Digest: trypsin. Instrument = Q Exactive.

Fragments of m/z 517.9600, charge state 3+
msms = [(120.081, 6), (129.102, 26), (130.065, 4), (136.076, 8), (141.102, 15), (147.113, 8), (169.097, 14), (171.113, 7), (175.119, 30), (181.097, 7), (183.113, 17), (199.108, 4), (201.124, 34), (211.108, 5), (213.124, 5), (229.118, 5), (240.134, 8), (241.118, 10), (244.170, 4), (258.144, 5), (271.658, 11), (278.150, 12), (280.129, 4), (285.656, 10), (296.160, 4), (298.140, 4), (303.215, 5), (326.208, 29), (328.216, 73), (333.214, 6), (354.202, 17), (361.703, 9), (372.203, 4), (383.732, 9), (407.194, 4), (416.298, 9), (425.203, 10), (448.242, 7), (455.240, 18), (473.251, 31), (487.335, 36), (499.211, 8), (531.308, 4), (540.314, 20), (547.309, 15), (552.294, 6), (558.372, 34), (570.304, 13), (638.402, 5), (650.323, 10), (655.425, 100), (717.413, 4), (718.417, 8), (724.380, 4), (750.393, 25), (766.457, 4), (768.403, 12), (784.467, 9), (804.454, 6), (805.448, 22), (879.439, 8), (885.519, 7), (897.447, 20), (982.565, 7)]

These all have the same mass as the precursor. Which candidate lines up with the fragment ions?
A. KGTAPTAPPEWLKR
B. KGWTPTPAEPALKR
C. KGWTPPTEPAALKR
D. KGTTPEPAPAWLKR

C = KGWTPPTEPAALKR. Looking at matched b and y ions, we get 3 for A, 13 for B, 18 for C and 3 for D.

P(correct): 99%
Fragment annotation: 175.12 is y1 | 303.22 is y2 | 416.30 is y3 | 487.34 is y4 | 244.17 is y4²⁺ | 558.37 is y5 | 655.43 is y6 | 328.22 is y6²⁺ | 784.47 is y7 | 885.52 is y8 | 982.57 is y9 | 540.31 is y10²⁺ | 372.20 is b3 | 473.25 is b4 | 570.30 is b5 | 285.66 is b5²⁺ | 768.40 is b7 | 897.45 is b8 | 638.40 is y6-NH3 | 766.46 is y7-H2O | 383.73 is y7-H2O²⁺ | 531.31 is y10-H2O²⁺ | 169.10 is b2-NH3 | 455.24 is b4-H2O | 552.29 is b5-H2O | 750.39 is b7-H2O | 879.44 is b8-H2O | 171.11 is TP-CO internal | 181.10 is TP-H2O internal | 199.11 is TP internal | 240.13 is PAA internal | 278.15 is TPP-H2O internal | 280.13 is EPA-H2O internal | 296.16 is TPP internal | 298.14 is EPA internal | 425.20 is PPTE internal
Probably mixed in: EVSGIVDSVK [z=2] - 147.11 is y1 | 229.12 is b2 | 333.21 is y3 | 448.24 is y4 | 547.31 is y5 | 717.41 is y7